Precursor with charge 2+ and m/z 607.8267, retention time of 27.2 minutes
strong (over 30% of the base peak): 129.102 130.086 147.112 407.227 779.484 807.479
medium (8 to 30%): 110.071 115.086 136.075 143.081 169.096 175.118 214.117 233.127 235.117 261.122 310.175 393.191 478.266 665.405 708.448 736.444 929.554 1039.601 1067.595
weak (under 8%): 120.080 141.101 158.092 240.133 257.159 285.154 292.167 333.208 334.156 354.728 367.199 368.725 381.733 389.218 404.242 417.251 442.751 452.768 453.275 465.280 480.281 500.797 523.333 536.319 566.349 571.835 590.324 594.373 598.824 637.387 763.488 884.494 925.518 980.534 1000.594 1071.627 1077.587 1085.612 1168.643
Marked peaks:
| m/z | ion |
|---|---|
| 147.112 | y1+ +K |
| 310.175 | y2+ +Y |
| 367.199 | y3+ +G |
| 480.281 | y4+ +L |
| 980.534 | y9+ |
| 1077.587 | y10+ +P |
| 235.117 | b2+ +HP |
| 129.102 | y1-H2O+ |
| 130.086 | y1-NH3+ |
| 292.167 | y2-H2O+ |
| 598.824 | precursor-H2O++ |
| 110.071 | Imm-H |
| 136.075 | Imm-Y |
First choice: HPTTGQILGYK [99%]
Modified residues: none
Molecular formula: C55H87N15O16
Theoretical neutral mass: 1213.6455 Da
Precursor mass error: -5.5 ppm
Share of listed intensity explained: 26%
Cleavages seen: 6 of 10
Protein match: Superkiller complex protein 2 (SKIC2, Q15477)
Species: Homo sapiens
Measured neutral mass: 1213.639 Da

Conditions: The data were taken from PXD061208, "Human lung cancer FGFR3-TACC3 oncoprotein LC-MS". This one is from Homo sapiens. Sample details: strain: A549; material: cell lysate immunoprecipitate; genotype: FGFR3 overexpression; extract: anti-FLAG immunoprecipitation. The peptides result from digestion with trypsin. These are HCD spectra acquired on Orbitrap Exploris 480.